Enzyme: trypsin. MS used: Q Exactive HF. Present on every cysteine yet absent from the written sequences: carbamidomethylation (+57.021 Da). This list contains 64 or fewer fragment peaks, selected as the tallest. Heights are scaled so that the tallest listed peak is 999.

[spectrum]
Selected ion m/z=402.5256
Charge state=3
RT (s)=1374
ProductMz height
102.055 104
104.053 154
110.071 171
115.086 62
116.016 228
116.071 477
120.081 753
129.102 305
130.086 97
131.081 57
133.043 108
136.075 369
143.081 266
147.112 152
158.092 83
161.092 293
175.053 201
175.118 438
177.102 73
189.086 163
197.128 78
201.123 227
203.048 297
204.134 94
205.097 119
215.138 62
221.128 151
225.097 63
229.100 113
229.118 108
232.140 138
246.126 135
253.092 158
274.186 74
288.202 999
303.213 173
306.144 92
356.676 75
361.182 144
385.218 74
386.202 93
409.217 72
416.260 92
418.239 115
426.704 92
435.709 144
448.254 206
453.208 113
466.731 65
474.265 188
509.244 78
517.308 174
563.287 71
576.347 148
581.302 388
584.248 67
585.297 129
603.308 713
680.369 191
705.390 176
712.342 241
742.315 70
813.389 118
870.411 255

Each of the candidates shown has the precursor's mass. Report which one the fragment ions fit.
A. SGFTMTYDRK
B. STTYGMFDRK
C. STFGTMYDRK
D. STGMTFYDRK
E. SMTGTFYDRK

The answer is STFGTMYDRK, option C.

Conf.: firm
Peak identities: immonium M 104.053, immonium F 120.081, y1-H2O 129.102, y1-NH3 130.086, immonium Y 136.075, y1 147.112, a2 161.092, b2 189.086, y2 303.213, int(TFG) 306.144, y5^2+ 356.676, y3 418.239, y7-H2O^2+ 426.704, y7^2+ 435.709, y8^2+ 509.244, y4-H2O 563.287, y4 581.302, y5 712.342, y6 813.389, y7 870.411